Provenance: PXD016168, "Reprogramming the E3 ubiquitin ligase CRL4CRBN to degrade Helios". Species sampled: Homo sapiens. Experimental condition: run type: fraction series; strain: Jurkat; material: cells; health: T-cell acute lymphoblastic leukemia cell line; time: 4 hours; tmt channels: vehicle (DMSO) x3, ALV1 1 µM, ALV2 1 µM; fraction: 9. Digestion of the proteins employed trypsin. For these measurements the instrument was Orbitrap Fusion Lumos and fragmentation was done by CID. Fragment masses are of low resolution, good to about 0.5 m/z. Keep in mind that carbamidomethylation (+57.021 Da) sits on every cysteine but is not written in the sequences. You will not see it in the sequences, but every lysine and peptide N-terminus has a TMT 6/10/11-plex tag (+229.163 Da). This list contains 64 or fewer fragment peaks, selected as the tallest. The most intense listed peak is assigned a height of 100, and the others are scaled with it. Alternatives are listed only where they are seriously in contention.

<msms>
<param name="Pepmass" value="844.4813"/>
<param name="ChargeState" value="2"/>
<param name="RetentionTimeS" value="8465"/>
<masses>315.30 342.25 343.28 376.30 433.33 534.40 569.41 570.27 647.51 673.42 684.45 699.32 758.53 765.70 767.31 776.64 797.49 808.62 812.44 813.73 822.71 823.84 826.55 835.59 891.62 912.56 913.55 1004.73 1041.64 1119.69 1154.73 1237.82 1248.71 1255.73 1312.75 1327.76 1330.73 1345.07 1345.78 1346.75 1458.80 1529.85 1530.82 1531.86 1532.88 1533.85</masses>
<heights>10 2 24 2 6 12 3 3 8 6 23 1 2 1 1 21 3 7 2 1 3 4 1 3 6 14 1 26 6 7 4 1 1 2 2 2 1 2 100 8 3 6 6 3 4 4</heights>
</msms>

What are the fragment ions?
[(315.30, "a1"), (343.28, "b1"), (376.30, "y1"), (433.33, "y2"), (534.40, "y3"), (569.41, "b3"), (647.51, "y4"), (673.42, "y10(2+)"), (684.45, "b4"), (758.53, "y5-H2O"), (776.64, "y5"), (797.49, "b5"), (835.59, "parent-H2O(2+)"), (891.62, "y6"), (912.56, "b6"), (913.55, "b6 M+1"), (1004.73, "y7"), (1041.64, "b7"), (1119.69, "y8"), (1154.73, "b8"), (1237.82, "b9-H2O"), (1248.71, "y9"), (1255.73, "b9"), (1312.75, "b10"), (1327.76, "y10-H2O"), (1345.78, "y10"), (1346.75, "y10 M+1")]

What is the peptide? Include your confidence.
1. IPEDLDEITGK, probability 99%